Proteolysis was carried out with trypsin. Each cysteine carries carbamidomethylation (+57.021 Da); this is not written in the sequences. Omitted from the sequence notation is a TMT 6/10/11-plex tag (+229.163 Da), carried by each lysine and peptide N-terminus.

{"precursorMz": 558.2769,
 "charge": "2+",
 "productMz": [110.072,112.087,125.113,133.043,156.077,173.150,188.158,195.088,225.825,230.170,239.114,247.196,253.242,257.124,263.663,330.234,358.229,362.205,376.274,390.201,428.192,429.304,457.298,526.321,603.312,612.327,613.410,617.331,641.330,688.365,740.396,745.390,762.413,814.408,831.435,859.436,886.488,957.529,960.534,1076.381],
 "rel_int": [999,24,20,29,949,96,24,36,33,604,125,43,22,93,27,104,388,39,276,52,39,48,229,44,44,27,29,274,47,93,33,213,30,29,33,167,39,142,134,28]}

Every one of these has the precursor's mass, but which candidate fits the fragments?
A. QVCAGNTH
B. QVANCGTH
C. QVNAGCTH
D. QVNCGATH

Option: A; peptide: QVCAGNTH. Matched b and y ions by option: 9 for A, 5 for B, 5 for C and 5 for D.

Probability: 0.99
What each peak is:
110.07 → immonium H
133.04 → immonium C(cam)
156.08 → y_1
230.17 → whole tag
239.11 → y_2-H2O
257.12 → y_2
330.23 → a_1
358.23 → b_1
428.19 → y_4
429.30 → a_2
457.30 → b_2
617.33 → b_3
688.37 → b_4
745.39 → b_5
831.44 → a_6
859.44 → b_6